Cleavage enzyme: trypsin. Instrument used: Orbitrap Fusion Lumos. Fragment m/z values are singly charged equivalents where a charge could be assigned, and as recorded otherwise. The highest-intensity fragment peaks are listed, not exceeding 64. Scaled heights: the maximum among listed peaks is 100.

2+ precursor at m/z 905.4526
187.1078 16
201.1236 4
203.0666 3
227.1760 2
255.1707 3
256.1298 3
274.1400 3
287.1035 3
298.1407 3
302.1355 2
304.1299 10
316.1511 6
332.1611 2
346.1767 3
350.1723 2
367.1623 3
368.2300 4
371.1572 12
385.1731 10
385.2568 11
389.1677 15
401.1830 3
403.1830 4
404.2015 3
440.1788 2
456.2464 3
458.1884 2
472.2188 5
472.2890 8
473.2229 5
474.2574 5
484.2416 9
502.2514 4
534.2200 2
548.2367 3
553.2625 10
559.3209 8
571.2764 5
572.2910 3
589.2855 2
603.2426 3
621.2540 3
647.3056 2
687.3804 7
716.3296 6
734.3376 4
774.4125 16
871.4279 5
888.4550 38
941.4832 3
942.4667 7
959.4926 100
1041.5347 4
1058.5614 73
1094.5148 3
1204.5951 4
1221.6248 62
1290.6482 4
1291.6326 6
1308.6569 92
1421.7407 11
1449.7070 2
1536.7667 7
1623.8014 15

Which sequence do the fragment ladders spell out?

The precursor at m/z 905.4526, charge 2+, has a neutral mass of 1808.891 Da.

The y-ion series, read from the C-terminus, with a start of 19.018 (water plus a proton):
y(n) 385.2568: +366.2390 = an unread stretch
y(n) 472.2890: +87.0322 = S
y(n) 559.3209: +87.0319 = S
y(n) 687.3804: +128.0595 = Q
y(n) 774.4125: +87.0321 = S
y(n) 888.4550: +114.0425 = N
y(n) 959.4926: +71.0376 = A
y(n) 1058.5614: +99.0688 = V
y(n) 1221.6248: +163.0634 = Y
y(n) 1308.6569: +87.0321 = S
y(n) 1421.7407: +113.0838 = L/I
y(n) 1536.7667: +115.0260 = D
y(n) 1623.8014: +87.0347 = S
Taking the last y ion from MH+ leaves 186.10 = a gap that may be W, or S + V (this step gives no order)

Reading from the N-terminal end, the b series starts at a proton (1.007):
b2 187.1078: +186.1005 = a gap that may be S + V (this step gives no order)
b3 274.1400: +87.0322 = S
b4 389.1677: +115.0277 = D
b5 502.2514: +113.0837 = L/I
b6 589.2855: +87.0341 = S

What the steps support is [186.1005]SDLSYVANSQSS[366.2390]; they leave the rest open. Leu and Ile weigh the same, so both are written L.

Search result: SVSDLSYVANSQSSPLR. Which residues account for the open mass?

Gap 186.1005 -> SV (186.100)
Gap 366.2390 -> PLR (366.238)
The whole peptide comes to 1808.890 Da, against 1808.891 measured.

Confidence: 99%
Interpreted peaks: 959.4926 is y(9), 1308.6569 is y(12), 1058.5614 is y(10), 1221.6248 is y(11), 888.4550 is y(8), 187.1078 is b(2), 774.4125 is y(7), 1623.8014 is y(15), 389.1677 is b(4), 371.1572 is b(4)-H2O, 1421.7407 is y(13), 385.2568 is y(3), 484.2416 is b(5)-H2O, 472.2890 is y(4), 559.3209 is y(5), 1536.7667 is y(14), 942.4667 is y(9)-NH3, 687.3804 is y(6), 316.1511 is int. SDL, 1291.6326 is y(12)-NH3, 571.2764 is b(6)-H2O, 871.4279 is y(8)-NH3, 474.2574 is a(5), 1290.6482 is y(12)-H2O, 368.2300 is y(3)-NH3, 734.3376 is b(7)-H2O, 1204.5951 is y(11)-NH3, 201.1236 is int. LS, 403.1830 is int. SDLS, 1041.5347 is y(10)-NH3, 502.2514 is b(5), 274.1400 is b(3), 298.1407 is int. SDL-H2O, 941.4832 is y(9)-H2O, 203.0666 is int. SD, 256.1298 is b(3)-H2O, 589.2855 is b(6), 302.1355 is int. VSD, 332.1611 is int. SYV-H2O, 350.1723 is int. SYV